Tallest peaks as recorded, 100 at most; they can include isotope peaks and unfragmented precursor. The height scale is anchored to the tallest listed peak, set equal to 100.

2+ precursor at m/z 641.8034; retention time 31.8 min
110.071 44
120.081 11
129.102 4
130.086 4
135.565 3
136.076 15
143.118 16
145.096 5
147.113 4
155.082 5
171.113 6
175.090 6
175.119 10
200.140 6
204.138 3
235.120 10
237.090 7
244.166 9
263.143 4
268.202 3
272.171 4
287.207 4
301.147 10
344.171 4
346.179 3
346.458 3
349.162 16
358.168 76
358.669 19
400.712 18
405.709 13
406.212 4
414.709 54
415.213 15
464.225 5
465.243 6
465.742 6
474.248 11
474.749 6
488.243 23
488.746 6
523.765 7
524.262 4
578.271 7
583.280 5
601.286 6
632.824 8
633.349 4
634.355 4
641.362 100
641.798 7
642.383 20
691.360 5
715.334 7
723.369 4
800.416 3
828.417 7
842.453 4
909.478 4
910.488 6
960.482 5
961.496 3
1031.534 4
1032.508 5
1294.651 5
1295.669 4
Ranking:
- HPTQHNLFAMS: 0.99
PTMs: none
Molecular formula: C56H83N17O16S
Calculated monoisotopic mass: 1281.5924 Da
Mass error: -0.2 ppm
Matched intensity: 50%
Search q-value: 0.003
Protein match: Pro-epidermal growth factor (EGF, P01133)
Location: 243-253
Protein's organism: Homo sapiens
Precursor neutral mass: 1281.592 Da
Termini: one end was not made by the enzyme
Stretches of unproven order: H1-P2, T3-Q4, M10-S11
Fragment annotation:
110.071 immonium H
120.081 immonium F
235.120 b2+
237.090 y2+
301.147 b5++
349.162 b6-H2O++
358.168 b6++
358.669 b6++ M+1
405.709 b7-H2O++
406.212 b7-H2O++ M+1
414.709 b7++
415.213 b7++ M+1
464.225 b4+
488.243 b8++
488.746 b8++ M+1
523.765 b9++
524.262 b9++ M+1
578.271 internal PTQHN
583.280 b5-H2O+
601.286 b5+
715.334 b6+
800.416 a7+
828.417 b7+

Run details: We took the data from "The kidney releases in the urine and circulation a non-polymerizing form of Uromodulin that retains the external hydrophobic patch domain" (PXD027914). This sample is of Homo sapiens origin. The study asks whether a non-polymerizing form of uromodulin that keeps the external hydrophobic patch (THP+EHP) exists in urine and serum. Uromodulin was immunoprecipitated from human urine (after removing polymerizing THP) or from serum and digested with trypsin or chymotrypsin to map its C terminus by LC-MS/MS with different fragmentation modes. Sample details: material: urine; method: Orbitrap Exploris 480, FAIMS 3 compensation voltages, 180 min gradient. The peptides result from digestion with trypsin. Acquired with HCD fragmentation.